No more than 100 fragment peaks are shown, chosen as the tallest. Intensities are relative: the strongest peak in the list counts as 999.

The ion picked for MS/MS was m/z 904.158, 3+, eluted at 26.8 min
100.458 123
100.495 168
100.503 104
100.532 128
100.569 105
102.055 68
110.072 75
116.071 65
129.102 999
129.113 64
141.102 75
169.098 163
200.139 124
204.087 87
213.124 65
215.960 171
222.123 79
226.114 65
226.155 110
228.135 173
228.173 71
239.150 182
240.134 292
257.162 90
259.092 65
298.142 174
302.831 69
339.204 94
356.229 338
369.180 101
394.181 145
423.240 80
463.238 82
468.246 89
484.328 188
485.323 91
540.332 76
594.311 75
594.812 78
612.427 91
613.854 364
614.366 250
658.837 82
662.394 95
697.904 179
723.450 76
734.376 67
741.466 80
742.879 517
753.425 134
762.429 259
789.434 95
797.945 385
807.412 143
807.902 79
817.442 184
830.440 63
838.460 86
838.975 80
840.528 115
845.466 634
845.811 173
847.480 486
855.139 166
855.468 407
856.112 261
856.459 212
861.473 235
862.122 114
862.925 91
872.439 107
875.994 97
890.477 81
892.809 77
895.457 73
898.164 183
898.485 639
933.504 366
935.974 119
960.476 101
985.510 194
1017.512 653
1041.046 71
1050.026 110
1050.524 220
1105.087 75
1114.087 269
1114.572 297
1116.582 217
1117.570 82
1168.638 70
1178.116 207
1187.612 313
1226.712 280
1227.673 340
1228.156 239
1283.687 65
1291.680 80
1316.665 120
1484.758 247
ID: KQVKKEVKEEPAEAVGDWRKNIE (confidence 0.99)
Modified residues: none; Calculated mass: 2709.4450 Da; Backbone bonds with an ion: 17 of 22; From protein: Troponin I (B9VJM2); Order taken from the database: K8-E9, W18-K20, N21-E23
Assigned peaks: 102.055 imm E, 129.113 imm R, 141.102 internal PA-CO, 169.098 internal PA, 200.139 internal QV-CO, 228.135 internal QV, 228.173 internal VK, 239.150 b2-H2O, 240.134 b2-NH3, 257.162 b2, 259.092 internal EE, 298.142 internal EPA, 339.204 b3-NH3, 356.229 b3, 369.180 internal PAEA, 423.240 y6 2+, 468.246 internal PAEAV, 484.328 b4, 540.332 b9-H2O 2+, 594.311 y10 2+, 594.812 y10 2+ M+1, 612.427 b5, 613.854 b10 2+, 658.837 y11 2+, 662.394 b11 2+, 697.904 b12 2+, 723.450 b6-H2O, 734.376 y13-NH3 2+, 741.466 b6, 742.879 y13 2+, 753.425 b13-H2O 2+, 762.429 b13 2+, 789.434 b14-NH3 2+, 797.945 b14 2+, 807.412 y14 2+, 838.460 b15-H2O 2+, 838.975 b15-NH3 2+, 840.528 b7, 845.466 y6, 847.480 b15 2+, 862.925 y15-H2O 2+, 875.994 b16 2+, 898.164 precursor-H2O 3+, 898.485 precursor-NH3 3+, 933.504 b17 2+, 935.974 y16 2+, 960.476 y7, 985.510 y17 2+, 1017.512 y8, 1050.026 y18 2+, 1050.524 y18 2+ M+1, 1105.087 y19-H2O 2+, 1114.087 y19 2+, 1116.582 y9, 1168.638 b20 2+, 1178.116 y20 2+, 1187.612 y10, 1226.712 b10, 1227.673 y21 2+, 1291.680 y22 2+, 1316.665 y11, 1484.758 y13

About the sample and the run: Species sampled: Siniperca chuatsi. Fish homogenised in 0.01 M HCl, ethanol precipitation of protein, desalting, lyophilisation, Oasis HLB and MCX cleanup; Easy-nLC 1200 C18 90 min gradient, Q Exactive HF-X positive mode, m/z 350-1500, data-dependent top-20 MS/MS. Sample conditions: material: fermented fish (Chouguiyu); treatment: spontaneous fermentation; time: 8 days fermentation; extract: peptide extract (0.01 M HCl, ethanol deproteinised). Enzyme field: none; sample not digested. Spectra were acquired by HCD fragmentation.